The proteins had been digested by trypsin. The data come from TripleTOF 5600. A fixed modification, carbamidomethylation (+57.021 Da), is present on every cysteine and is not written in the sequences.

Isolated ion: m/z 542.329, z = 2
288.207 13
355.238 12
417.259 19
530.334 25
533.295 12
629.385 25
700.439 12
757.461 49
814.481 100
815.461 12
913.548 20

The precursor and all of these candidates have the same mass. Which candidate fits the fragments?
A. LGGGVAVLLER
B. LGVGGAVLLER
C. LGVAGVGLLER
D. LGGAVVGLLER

Choice B (LGVGGAVLLER).

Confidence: 99%
Ion assignments:
- 530.334: y4
- 700.439: y6
- 757.461: y7
- 814.481: y8
- 913.548: y9